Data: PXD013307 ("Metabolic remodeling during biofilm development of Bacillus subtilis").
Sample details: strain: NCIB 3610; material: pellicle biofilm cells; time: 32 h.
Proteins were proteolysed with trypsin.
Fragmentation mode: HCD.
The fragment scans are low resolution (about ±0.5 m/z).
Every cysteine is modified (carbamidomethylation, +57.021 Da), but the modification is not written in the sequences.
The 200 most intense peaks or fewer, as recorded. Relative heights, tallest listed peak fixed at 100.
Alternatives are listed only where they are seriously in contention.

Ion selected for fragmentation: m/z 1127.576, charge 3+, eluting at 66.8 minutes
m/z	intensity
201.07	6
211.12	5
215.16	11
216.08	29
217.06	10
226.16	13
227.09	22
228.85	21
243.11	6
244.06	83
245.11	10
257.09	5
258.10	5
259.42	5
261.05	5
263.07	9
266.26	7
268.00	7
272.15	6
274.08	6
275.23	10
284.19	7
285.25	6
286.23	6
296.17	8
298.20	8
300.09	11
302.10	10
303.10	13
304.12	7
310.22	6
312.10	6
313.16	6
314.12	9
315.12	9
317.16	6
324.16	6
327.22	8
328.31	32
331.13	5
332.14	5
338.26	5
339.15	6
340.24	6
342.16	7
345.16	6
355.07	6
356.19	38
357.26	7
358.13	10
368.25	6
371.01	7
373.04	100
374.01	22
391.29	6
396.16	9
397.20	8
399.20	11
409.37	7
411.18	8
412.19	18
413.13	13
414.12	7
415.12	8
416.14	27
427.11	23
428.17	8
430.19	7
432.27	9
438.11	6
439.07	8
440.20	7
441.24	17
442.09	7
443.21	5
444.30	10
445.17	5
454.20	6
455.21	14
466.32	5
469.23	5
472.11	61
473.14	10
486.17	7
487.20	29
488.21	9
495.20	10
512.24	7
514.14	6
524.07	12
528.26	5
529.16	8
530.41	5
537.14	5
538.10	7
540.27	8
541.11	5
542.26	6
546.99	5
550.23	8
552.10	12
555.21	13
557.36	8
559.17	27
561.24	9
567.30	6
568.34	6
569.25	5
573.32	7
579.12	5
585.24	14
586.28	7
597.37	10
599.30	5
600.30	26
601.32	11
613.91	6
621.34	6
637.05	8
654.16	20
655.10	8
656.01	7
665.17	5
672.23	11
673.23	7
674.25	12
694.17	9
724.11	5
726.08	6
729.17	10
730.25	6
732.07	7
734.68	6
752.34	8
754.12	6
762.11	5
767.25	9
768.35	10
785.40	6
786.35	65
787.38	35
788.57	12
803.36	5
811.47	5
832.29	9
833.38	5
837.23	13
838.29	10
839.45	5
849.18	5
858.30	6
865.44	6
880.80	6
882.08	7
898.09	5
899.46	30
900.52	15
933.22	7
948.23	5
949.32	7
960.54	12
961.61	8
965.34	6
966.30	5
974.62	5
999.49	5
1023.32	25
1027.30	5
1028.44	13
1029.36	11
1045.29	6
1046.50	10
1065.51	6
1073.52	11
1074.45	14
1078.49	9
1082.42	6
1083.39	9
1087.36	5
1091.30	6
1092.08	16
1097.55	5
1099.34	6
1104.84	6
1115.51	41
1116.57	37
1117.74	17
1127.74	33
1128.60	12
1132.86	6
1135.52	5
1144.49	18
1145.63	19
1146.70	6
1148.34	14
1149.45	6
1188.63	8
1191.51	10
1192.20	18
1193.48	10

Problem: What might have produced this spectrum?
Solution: NEEVLSLLTSIHPGIQVIEDDIQYDFHQK (near certain)

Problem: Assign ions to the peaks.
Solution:
373.04	b3+
244.06	b2+
472.11	b4+
559.17	y4+
374.01	b3+ isotope
412.19	y3+
585.24	b5+
837.23	y6+
674.25	y5+
672.23	b6+
1193.48	y9+
473.14	b4+ isotope
597.37	y9++
1191.51	y20++
275.23	y2+
1078.49	y8+
586.28	b5+ isotope
785.40	b7+
999.49	b9+

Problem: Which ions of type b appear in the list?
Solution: b2, b3, b4, b5, b6, b7 and b9.

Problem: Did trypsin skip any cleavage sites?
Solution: None were missed.

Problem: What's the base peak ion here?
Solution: m/z 373.04 = b3+; the first 3 residues (NEE), charge 1+.